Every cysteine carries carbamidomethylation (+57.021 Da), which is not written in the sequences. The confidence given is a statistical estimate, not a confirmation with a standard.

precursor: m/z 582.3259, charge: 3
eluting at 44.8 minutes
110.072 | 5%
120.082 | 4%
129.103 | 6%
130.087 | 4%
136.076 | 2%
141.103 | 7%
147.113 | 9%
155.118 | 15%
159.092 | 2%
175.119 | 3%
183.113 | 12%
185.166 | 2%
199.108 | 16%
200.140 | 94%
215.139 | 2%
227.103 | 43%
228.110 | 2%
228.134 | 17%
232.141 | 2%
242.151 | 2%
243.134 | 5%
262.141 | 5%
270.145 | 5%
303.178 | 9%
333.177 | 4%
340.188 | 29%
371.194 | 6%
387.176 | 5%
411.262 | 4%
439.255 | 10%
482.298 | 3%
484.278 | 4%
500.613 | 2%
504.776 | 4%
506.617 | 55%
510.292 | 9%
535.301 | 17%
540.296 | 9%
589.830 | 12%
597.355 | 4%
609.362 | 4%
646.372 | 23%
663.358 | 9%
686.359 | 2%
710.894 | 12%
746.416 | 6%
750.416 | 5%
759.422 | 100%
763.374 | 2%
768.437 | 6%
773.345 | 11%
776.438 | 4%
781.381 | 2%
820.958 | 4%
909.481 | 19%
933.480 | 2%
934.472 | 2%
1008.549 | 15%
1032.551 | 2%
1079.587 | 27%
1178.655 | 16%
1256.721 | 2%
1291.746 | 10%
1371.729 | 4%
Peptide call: NIPEIVAVYSRIEQ[+0.9840]L, very likely
Chemical formula: C79H129N19O25 | Backbone bonds with an ion: 8 of 14 | Organism: Homo sapiens | Neutral mass: 1743.956 Da | Residues the ladder does not order: N1-I2, S10-L15
Fragment assignments:
136.076	Y immonium
199.108	int(PE-CO)
200.140	a2
227.103	int(PE)
228.134	b2
243.134	y2-H2O
340.188	int(IPE)
504.776	y8^2
506.617	y13^3
540.296	y9^2
589.830	y10^2
609.362	int(PEIVAV)
646.372	y11^2
710.894	y12^2
746.416	y6
750.416	y13-H2O^2
759.422	y13^2
909.481	y7
1008.549	y8
1079.587	y9
1178.655	y10
1291.746	y11

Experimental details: This one is from Homo sapiens. How were the ions fragmented? By HCD.